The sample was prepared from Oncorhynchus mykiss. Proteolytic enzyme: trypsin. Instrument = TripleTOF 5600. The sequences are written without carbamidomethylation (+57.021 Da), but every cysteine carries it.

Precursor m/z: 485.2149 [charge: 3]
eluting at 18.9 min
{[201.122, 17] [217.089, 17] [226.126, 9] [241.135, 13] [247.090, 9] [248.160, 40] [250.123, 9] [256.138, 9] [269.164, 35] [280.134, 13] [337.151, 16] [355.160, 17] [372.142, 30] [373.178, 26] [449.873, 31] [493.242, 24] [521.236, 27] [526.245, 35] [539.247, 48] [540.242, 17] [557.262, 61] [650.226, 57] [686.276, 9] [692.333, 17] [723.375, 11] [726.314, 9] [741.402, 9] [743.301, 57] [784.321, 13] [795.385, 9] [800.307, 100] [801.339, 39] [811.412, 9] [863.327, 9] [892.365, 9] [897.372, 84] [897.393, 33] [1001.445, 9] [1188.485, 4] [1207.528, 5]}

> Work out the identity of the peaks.
248.160 → y2
355.160 → b3-H2O
373.178 → b3
526.245 → y4
539.247 → b5-H2O
557.262 → b5
650.226 → internal PGGCYD
686.276 → y5
743.301 → y6
897.372 → y8
1188.485 → b11-H2O

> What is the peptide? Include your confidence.
EKDPSPGGCYDTK [confident]

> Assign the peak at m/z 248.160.
The annotation at m/z 248.160 is y2, which stands for the last 2 residues (TK), charge 1+.

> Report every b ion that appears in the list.
b3 and b5.

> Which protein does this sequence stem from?
Phospholipase B-like (plbd1a, A0A8C7VEG1), residues 470 to 482; number of other genes with the same peptide: 1.